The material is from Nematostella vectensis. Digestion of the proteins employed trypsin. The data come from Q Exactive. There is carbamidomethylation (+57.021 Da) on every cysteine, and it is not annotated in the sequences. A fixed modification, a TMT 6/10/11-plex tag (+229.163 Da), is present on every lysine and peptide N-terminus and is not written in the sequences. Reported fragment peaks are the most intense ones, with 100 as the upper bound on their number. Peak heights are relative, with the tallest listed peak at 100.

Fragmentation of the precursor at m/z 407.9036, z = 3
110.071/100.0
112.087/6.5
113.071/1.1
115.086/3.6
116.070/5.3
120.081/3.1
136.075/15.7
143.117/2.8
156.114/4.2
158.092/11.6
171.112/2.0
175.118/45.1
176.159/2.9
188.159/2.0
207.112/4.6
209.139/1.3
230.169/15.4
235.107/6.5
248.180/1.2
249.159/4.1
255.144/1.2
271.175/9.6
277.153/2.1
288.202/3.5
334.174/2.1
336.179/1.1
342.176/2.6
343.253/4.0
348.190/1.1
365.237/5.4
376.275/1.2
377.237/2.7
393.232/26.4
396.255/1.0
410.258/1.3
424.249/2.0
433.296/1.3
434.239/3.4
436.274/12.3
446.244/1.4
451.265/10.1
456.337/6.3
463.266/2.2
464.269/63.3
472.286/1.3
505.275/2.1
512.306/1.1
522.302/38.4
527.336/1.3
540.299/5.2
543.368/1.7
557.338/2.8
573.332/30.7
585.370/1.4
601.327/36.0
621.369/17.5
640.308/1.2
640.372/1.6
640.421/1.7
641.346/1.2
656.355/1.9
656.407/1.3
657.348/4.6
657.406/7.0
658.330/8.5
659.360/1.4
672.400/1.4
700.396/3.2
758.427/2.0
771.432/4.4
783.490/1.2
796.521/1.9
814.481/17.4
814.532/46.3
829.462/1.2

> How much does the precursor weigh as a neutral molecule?
1220.689 Da [(m/z − 1.00728) × 3].

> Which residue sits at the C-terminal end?
R = arginine.

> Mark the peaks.
* 175.118 = y1 +R
* 288.202 = y2 +L
* 451.265 = y3 +Y
* 522.302 = y4 +A
* 621.369 = y5 +V
* 758.427 = y6 +H
* 829.462 = y7 +A
* 393.232 = b1 +Y
* 464.269 = b2 +A
* 601.327 = b3 +H
* 700.396 = b4 +V
* 771.432 = b5 +A
* 158.092 = y1-NH3
* 271.175 = y2-NH3
* 434.239 = y3-NH3
* 505.275 = y4-NH3
* 365.237 = a1
* 436.274 = a2
* 573.332 = a3
* 672.400 = a4
* 143.117 = int VA-CO
* 171.112 = int VA
* 207.112 = int AY-CO
* 235.107 = int AY
* 249.159 = int YL-CO
* 277.153 = int YL
* 334.174 = int VAY
* 348.190 = int AYL
* 110.071 = imm H
* 112.087 = imm R-NH3
* 136.075 = imm Y
* 230.169 = whole tag

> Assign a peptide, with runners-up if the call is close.
YAHVAYLR
P(correct): 0.99

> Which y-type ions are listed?
y1, y2, y3, y4, y5, y6 and y7.